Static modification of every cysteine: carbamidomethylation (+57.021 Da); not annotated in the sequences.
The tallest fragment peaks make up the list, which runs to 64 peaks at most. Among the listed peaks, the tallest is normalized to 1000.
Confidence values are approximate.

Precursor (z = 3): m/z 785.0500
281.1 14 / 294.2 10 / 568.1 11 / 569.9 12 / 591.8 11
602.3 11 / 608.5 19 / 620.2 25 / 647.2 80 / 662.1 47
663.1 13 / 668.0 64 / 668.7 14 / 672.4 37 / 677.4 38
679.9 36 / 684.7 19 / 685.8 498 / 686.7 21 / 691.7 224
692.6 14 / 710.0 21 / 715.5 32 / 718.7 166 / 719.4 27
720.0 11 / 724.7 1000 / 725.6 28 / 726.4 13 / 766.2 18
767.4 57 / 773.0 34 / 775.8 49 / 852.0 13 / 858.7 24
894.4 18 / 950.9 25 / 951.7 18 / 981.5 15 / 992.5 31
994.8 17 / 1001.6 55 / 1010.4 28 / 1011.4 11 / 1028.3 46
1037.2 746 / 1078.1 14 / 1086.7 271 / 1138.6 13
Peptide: ALFGAEHANVQPHSGAQANTAVY 0.99
Monoisotopic mass: 2352.1247 Da | Error: +1.5 ppm | Intensity explained: 77% | Cleavages seen: 6 of 22 | Protein's organism: Acetobacterium wieringae | Measured neutral mass: 2352.128 Da | Specificity: one end was not made by the enzyme | Order not fixed by the main ion series: A1-V10, Q11-Q17, A18-N19
Interpreted peaks: 620.2 is y6-H2O | 672.4 is y13++ | 685.8 is b21-H2O+++ | 691.7 is b21+++ | 718.7 is b22-H2O+++ | 724.7 is b22+++ | 858.7 is b17++ | 950.9 is b19++ | 1001.6 is b20++ | 1010.4 is b10 | 1011.4 is b10 M+1 | 1037.2 is b21++ | 1086.7 is b22++

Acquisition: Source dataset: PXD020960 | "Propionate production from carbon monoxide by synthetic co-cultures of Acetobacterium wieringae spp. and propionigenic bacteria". The study covers Acetobacterium wieringae and Anaerotignum neopropionicum DSM 3847. The sample: strain: Acetobacterium wieringae strain JM + Anaerotignum neopropionicum DSM 3847; material: cell pellet; treatment: carbon monoxide with 20 mM acetate; medium: basal medium with 1 mM formate, 0.1 g/L yeast extract, 20 mM acetate, CO/N2/CO2 (50:30:20) headspace; time: day 15; extract: SDS lysate, in-gel trypsin digest; fraction: gel slice 2. The peptides come from proteins digested with trypsin. The instrument was LTQ Orbitrap, and the fragmentation method was CID. MS2 resolution: low (0.5 m/z tolerance).